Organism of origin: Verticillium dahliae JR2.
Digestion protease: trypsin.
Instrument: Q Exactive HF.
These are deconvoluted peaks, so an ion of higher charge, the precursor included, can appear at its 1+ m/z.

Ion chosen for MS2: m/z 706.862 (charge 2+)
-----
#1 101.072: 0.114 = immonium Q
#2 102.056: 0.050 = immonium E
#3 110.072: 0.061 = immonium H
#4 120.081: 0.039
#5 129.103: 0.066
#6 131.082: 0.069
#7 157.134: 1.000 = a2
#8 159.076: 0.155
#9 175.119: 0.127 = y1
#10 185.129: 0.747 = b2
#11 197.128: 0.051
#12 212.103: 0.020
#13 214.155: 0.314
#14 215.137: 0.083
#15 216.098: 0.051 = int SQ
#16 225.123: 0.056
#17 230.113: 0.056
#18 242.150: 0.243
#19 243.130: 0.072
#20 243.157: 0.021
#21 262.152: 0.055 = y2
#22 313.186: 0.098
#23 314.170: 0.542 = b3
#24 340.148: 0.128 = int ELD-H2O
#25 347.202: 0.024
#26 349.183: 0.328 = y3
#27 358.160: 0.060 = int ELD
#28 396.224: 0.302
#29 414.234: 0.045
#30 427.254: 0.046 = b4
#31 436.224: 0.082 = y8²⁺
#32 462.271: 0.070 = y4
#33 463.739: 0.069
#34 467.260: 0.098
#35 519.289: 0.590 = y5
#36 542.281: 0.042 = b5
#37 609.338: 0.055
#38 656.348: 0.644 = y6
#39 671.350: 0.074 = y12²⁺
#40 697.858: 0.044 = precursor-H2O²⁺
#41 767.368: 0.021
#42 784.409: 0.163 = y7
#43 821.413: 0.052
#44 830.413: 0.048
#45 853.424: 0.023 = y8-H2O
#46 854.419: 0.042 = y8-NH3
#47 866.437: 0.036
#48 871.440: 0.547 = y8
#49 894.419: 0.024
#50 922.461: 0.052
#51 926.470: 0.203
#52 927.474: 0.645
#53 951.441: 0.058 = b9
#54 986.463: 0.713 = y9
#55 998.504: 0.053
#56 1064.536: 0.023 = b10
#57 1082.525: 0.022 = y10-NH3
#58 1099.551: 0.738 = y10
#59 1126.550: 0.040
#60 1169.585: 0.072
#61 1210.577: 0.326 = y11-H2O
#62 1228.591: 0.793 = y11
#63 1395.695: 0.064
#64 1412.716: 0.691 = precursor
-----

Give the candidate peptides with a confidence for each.
AIELDSQHGISSR, very strong

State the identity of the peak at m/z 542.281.
m/z 542.281 is due to b5, that is, the first 5 residues (AIELD), charge 1+.

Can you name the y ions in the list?
y1, y2, y3, y4, y5, y6, y7, y8, y9, y10, y11 and y12.

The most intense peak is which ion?
At m/z 157.134 the ion is a2, which denotes the first 2 residues (AI), charge 1+, minus CO.

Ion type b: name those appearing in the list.
b2, b3, b4, b5, b9 and b10.